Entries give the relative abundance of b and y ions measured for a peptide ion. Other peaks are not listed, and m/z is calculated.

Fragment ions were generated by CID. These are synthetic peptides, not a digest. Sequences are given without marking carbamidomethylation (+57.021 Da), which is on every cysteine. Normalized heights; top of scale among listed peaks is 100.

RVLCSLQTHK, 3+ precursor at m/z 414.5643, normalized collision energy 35
147.113 ... 9 y1; 185.134 ... 3 b3++; 193.113 ... 1 y3++; 256.177 ... 11 b2; 257.143 ... 10 y4++; 265.149 ... 8 b4++; 284.172 ... 9 y2; 308.665 ... 8 b5++;
313.685 ... 16 y5++; 357.201 ... 13 y6++; 365.207 ... 8 b6++; 369.261 ... 51 b3; 385.219 ... 46 y3; 429.237 ... 2 b7++; 437.216 ... 5 y7++; 479.761 ... 8 b8++;
493.758 ... 3 y8++; 513.278 ... 98 y4; 529.292 ... 29 b4; 543.292 ... 2 y9++; 548.290 ... 33 b9++; 616.324 ... 100 b5; 626.362 ... 29 y5; 713.394 ... 28 y6;
729.408 ... 19 b6; 857.466 ... 5 b7; 873.425 ... 2 y7; 958.514 ... 6 b8

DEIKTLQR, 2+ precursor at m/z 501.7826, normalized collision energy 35
175.119 ... 4 y1; 245.077 ... 30 b2; 303.178 ... 9 y2; 323.206 ... 13 y5++; 358.161 ... 13 b3; 379.748 ... 79 y6++; 416.262 ... 100 y3; 444.269 ... 19 y7++;
517.309 ... 77 y4; 587.304 ... 4 b5; 645.404 ... 53 y5; 758.488 ... 13 y6; 828.446 ... 2 b7

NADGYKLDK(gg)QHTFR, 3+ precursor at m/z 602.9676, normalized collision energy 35
175.119 ... 1 y1; 186.087 ... 3 b2; 280.651 ... 2 y4++; 301.114 ... 3 b3; 322.187 ... 3 y2; 344.680 ... 1 y5++; 358.136 ... 3 b4; 423.235 ... 9 y3;
465.749 ... 18 y6++; 521.199 ... 2 b5; 523.262 ... 8 y7++; 560.294 ... 15 y4; 579.804 ... 19 y8++; 643.852 ... 14 y9++; 649.294 ... 2 b6; 688.353 ... 4 y5;
692.834 ... 6 b11++; 725.383 ... 8 y10++; 743.358 ... 2 b12++; 753.894 ... 36 y11++; 762.378 ... 2 b7; 811.408 ... 100 y12++; 816.892 ... 3 b13++; 846.926 ... 5 y13++;
877.405 ... 6 b8; 930.490 ... 3 y6; 1045.517 ... 2 y7; 1158.601 ... 1 y8